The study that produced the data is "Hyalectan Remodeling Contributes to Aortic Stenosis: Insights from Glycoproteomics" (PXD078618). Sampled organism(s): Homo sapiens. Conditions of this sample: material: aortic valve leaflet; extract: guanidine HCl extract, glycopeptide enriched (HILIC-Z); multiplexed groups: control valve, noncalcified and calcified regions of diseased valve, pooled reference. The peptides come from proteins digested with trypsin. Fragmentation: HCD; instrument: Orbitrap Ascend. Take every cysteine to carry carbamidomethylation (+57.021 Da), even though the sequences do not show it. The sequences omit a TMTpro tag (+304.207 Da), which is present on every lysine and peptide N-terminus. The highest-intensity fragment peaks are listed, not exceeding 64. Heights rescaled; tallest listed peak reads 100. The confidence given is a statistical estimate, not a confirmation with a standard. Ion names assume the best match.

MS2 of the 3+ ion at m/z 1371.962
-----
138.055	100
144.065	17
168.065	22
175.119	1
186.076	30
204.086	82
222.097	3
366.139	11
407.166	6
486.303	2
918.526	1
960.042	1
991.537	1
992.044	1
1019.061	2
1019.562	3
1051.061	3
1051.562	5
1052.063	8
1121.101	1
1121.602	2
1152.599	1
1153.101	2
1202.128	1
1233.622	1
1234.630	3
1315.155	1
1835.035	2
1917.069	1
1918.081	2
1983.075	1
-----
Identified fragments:
y1 175.12
y4 486.30
b8 1152.60
HexNAc fragment 138.06
HexNAc fragment 144.07
HexNAc-2H2O 168.07
HexNAc-H2O 186.08
HexNAc 204.09
HexHexNAc 366.14
Y1(2+) 1051.06
Y3(2+) 1233.62
Y1(2+) M+1 1051.56
Y1(2+) M+2 1052.06
Sequence: M[+15.9949]IENGSLSFLPTLR with an N-glycan of about 2216 Da, composition not settled
Conf.: fairly confident, 90%
Observed mass: 4112.864 Da